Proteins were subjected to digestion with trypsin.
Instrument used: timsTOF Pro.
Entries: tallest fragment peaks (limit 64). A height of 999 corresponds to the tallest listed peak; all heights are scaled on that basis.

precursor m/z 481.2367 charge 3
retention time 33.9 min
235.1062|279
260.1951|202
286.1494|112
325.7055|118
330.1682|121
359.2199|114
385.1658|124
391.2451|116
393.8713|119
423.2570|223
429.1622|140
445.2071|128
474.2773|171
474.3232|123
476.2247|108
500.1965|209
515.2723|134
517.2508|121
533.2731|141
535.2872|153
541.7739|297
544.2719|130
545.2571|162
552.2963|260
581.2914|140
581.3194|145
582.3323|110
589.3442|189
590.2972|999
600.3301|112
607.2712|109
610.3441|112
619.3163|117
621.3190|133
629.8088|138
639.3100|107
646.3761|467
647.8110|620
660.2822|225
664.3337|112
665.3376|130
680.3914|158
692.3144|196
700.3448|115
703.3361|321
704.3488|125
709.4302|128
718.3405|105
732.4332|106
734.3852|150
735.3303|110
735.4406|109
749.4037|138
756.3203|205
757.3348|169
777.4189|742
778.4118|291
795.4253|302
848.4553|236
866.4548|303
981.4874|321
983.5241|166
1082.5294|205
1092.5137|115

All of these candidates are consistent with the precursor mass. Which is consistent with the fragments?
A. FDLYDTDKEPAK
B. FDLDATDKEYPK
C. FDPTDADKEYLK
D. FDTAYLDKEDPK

Candidate C: FDPTDADKEYLK.

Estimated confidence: confident
Peak identities: 235.1062 -> a2+, 260.1951 -> y2+, 423.2570 -> y3+, 429.1622 -> int. DPTD, 500.1965 -> int. PTDAD, 541.7739 -> y9++, 552.2963 -> y4+, 581.2914 -> y10-H2O++, 590.2972 -> y10++, 639.3100 -> y11-NH3++, 647.8110 -> y11++, 680.3914 -> y5+, 777.4189 -> y6-H2O+, 778.4118 -> y6-NH3+, 795.4253 -> y6+, 848.4553 -> y7-H2O+, 866.4548 -> y7+, 981.4874 -> y8+, 1082.5294 -> y9+